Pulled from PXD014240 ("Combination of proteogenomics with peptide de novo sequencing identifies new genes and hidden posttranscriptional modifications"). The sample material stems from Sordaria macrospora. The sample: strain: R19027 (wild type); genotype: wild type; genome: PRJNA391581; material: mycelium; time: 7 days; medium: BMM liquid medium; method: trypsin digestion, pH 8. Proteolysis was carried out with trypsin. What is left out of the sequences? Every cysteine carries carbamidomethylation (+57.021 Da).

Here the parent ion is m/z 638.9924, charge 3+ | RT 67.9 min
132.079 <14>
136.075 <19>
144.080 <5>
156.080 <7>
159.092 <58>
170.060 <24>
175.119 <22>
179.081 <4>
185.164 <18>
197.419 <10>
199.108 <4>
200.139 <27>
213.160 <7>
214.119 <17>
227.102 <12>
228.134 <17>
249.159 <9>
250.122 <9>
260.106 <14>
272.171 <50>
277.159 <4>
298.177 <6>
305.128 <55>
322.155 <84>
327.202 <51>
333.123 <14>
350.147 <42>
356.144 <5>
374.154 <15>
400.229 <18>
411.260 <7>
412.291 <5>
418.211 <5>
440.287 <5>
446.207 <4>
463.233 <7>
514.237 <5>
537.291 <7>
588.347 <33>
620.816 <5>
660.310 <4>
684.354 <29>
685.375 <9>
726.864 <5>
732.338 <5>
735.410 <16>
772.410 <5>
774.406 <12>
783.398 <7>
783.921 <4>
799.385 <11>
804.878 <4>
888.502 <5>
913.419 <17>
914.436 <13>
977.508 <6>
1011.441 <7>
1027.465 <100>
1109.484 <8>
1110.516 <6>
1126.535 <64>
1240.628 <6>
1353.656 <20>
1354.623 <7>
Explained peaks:
| m/z | ion |
|---|---|
| 175.119 | y1 +R |
| 272.171 | y2 +P |
| 400.229 | y3 +Q |
| 537.291 | y4 +H |
| 684.354 | y5 +F |
| 799.385 | y6 +D |
| 913.419 | y7 +N |
| 1027.465 | y8 +N |
| 514.237 | y8²⁺ |
| 1126.535 | y9 +V |
| 1353.656 | y11 +NI |
| 726.864 | y12²⁺ +V |
| 783.398 | y13²⁺ +L |
| 350.147 | b2 +WY |
| 463.233 | b3 +L |
| 888.502 | b7 |
| 774.406 | y13-H2O²⁺ |
| 772.410 | b6-NH3 |
| 322.155 | a2 |
| 185.164 | internal LV-CO |
| 200.139 | internal NI-CO |
| 213.160 | internal LV |
| 214.119 | internal VN |
| 228.134 | internal NI |
| 327.202 | internal LVN |
| 440.287 | internal LVNI |
| 136.075 | immonium Y |
| 159.092 | immonium W |
Call: WYLVNIVNNDFHQPR (very high, 99%)
Theoretical neutral mass: 1913.9537 Da
Precursor mass error: +0.9 ppm
Explained intensity: 67%
Bond coverage: 12 of 14
Source protein: MTHFR SAM-binding regulatory domain-containing protein (SMACR_00862, A0A8S9A7I5)
Protein's organism: Sordaria macrospora
Stretches of unproven order: W1-Y2, N5-I6